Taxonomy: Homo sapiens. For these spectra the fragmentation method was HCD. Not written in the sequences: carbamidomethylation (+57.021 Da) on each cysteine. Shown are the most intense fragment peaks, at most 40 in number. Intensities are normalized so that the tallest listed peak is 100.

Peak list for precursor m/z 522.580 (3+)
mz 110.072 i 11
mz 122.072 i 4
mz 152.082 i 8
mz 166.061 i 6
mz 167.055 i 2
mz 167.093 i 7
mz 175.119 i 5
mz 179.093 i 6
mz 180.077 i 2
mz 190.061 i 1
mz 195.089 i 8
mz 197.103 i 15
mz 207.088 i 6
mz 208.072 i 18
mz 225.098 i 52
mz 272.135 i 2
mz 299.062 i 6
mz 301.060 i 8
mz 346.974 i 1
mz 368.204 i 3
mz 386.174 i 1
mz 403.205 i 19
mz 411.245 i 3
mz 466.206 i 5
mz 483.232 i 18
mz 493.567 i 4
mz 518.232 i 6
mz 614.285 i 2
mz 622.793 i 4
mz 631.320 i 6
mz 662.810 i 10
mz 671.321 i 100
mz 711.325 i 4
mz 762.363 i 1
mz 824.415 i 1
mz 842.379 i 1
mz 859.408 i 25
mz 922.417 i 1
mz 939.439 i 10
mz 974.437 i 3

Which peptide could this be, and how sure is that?
SHPNRDPMIDNNR [high, 99%]

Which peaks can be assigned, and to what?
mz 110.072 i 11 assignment Imm-H
mz 122.072 i 4 assignment unassigned
mz 152.082 i 8 assignment unassigned
mz 166.061 i 6 assignment unassigned
mz 167.055 i 2 assignment unassigned
mz 167.093 i 7 assignment unassigned
mz 175.119 i 5 assignment y(1)
mz 179.093 i 6 assignment unassigned
mz 180.077 i 2 assignment unassigned
mz 190.061 i 1 assignment unassigned
mz 195.089 i 8 assignment unassigned
mz 197.103 i 15 assignment a(2)
mz 207.088 i 6 assignment b(2)-H2O
mz 208.072 i 18 assignment unassigned
mz 225.098 i 52 assignment b(2)
mz 272.135 i 2 assignment y(2)-NH3
mz 299.062 i 6 assignment unassigned
mz 301.060 i 8 assignment unassigned
mz 346.974 i 1 assignment unassigned
mz 368.204 i 3 assignment internal PNR
mz 386.174 i 1 assignment y(3)-NH3
mz 403.205 i 19 assignment y(3)
mz 411.245 i 3 assignment unassigned
mz 466.206 i 5 assignment unassigned
mz 483.232 i 18 assignment internal PNRD
mz 493.567 i 4 assignment y(12)^3+
mz 518.232 i 6 assignment y(4)
mz 614.285 i 2 assignment y(5)-NH3
mz 622.793 i 4 assignment y(10)^2+
mz 631.320 i 6 assignment y(5)
mz 662.810 i 10 assignment y(11)-NH3^2+
mz 671.321 i 100 assignment y(11)^2+
mz 711.325 i 4 assignment internal PNRDPM
mz 762.363 i 1 assignment y(6)
mz 824.415 i 1 assignment unassigned
mz 842.379 i 1 assignment y(7)-NH3
mz 859.408 i 25 assignment y(7)
mz 922.417 i 1 assignment unassigned
mz 939.439 i 10 assignment unassigned
mz 974.437 i 3 assignment y(8)